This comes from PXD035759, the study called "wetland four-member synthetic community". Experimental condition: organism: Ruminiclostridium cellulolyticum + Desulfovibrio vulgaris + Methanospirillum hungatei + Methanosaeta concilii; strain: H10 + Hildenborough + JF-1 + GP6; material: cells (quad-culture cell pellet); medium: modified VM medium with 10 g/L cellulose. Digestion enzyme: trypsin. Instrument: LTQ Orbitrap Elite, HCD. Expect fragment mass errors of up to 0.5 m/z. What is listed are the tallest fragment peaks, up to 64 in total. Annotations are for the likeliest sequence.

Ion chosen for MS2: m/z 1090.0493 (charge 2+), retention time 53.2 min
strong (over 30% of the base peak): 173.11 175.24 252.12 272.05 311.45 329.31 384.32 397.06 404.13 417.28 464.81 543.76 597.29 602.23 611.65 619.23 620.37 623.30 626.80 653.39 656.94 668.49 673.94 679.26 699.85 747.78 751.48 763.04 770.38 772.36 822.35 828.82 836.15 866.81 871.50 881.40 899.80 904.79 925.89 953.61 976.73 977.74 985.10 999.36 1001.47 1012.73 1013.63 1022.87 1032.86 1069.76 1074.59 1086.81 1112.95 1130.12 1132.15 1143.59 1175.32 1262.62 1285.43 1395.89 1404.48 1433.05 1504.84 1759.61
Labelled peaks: y(1) 175.24, a(3) 272.05, y(5) 619.23, b(7)-H2O 772.36, y(9) 1074.59, y(13) 1504.84
Peptide candidates:
* EGIDFIDITTVLQDPEAFR (90%)
Modifications: none; Molecular formula: C98H151N23O33; Precursor mass error: -0.2 ppm; Backbone bonds with an ion: 4 of 18; Protein: Adenine phosphoribosyltransferase (apt, B8I3F7); Species: Ruminiclostridium cellulolyticum